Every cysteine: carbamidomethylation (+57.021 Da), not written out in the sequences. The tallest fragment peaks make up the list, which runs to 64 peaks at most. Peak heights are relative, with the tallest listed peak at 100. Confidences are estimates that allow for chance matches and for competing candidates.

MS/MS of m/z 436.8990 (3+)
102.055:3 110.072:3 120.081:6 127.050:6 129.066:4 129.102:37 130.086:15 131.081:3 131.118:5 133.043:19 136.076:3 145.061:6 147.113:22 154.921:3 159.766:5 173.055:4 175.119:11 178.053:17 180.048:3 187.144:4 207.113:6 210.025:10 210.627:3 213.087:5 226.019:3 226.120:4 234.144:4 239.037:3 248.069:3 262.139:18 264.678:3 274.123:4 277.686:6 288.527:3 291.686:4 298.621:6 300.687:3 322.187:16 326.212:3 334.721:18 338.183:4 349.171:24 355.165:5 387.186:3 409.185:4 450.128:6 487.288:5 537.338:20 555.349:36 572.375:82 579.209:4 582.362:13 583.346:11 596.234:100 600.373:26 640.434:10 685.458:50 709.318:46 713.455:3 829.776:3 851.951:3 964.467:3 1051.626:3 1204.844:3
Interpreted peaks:
147.113 y1
262.139 y2
349.171 y3
596.234 y5
298.621 y5++
709.318 y6
355.165 y6++
129.102 b2++
487.288 b4
600.373 b5
300.687 b5++
713.455 b6
130.086 y1-NH3
579.209 y5-NH3
582.362 b5-H2O
583.346 b5-NH3
291.686 b5-H2O++
572.375 a5
685.458 a6
248.069 int CS
274.123 int LC
450.128 int CSSD
102.055 Imm-E
133.043 Imm-C(cam)
Matches:
* KKETILCSSDK (secure, 99%)
Error: -0.3 ppm
Matched intensity: 66%
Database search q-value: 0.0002
Protein match: Calsyntenin-1 (CLSTN1, O94985)
Protein positions: 400-410
Organism: Homo sapiens
Stretches of unproven order: E3-T4, C7-S8

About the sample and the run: The sample originates from Homo sapiens. The sample: material: cerebrospinal fluid. Proteolytic enzyme: trypsin. Analysis was carried out on Q Exactive. Fragment m/z values are singly charged equivalents where a charge could be assigned, and as recorded otherwise.